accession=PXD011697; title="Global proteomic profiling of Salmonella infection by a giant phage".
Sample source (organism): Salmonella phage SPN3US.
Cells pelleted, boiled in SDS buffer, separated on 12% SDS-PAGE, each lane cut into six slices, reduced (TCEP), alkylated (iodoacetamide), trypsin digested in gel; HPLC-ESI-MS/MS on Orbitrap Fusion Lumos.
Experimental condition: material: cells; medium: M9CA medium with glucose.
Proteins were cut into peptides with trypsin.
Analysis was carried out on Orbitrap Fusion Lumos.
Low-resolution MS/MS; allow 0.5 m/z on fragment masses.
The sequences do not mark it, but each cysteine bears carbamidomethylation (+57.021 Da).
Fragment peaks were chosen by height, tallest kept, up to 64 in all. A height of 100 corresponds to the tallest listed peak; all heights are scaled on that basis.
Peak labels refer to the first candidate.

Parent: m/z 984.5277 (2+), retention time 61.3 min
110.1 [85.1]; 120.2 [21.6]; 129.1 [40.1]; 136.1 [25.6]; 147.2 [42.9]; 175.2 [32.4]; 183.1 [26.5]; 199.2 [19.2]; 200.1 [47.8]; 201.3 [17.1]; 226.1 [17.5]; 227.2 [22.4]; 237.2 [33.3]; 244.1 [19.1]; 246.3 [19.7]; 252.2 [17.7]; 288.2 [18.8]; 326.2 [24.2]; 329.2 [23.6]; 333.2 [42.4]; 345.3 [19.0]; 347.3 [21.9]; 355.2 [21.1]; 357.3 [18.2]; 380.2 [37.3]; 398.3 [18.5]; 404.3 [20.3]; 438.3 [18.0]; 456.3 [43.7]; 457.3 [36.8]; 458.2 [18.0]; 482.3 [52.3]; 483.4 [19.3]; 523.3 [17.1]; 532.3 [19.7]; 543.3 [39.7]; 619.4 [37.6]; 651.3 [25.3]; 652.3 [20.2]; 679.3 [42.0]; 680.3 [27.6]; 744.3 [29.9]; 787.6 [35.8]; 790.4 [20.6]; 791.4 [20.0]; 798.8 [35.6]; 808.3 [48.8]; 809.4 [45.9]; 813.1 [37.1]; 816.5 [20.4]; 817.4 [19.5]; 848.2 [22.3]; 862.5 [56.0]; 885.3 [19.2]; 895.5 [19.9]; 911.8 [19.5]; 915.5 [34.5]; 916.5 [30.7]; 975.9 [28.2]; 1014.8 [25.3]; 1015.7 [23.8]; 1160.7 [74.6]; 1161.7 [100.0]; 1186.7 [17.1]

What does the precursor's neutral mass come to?
1967.041 Da, the result of (m/z minus 1.00728) times 2.

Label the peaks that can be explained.
| m/z | ion |
|---|---|
| 147.2 | y1 |
| 246.3 | y2 |
| 345.3 | y3 |
| 482.3 | y4 |
| 619.4 | y5 |
| 895.5 | y7 |
| 1160.7 | y10 |
| 200.1 | b2 |
| 347.3 | b3 |
| 404.3 | b4 |
| 532.3 | b5 |
| 679.3 | b6 |
| 808.3 | b7 |
| 1186.7 | b11 |
| 129.1 | y1-H2O |
| 183.1 | b2-NH3 |
| 329.2 | b3-H2O |
| 790.4 | b7-H2O |
| 651.3 | a6 |
| 110.1 | immonium H |
| 120.2 | immonium F |
| 136.1 | immonium Y |
| 483.4 | y4 13C |

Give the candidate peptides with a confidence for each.
  KAFGQFEPPALYHHVVK (very high)

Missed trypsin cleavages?
1; cleavage was missed after K1.

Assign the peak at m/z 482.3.
The m/z 482.3 peak is y4, meaning the last 4 residues (HVVK), charge 1+.

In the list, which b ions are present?
b2, b3, b4, b5, b6, b7 and b11.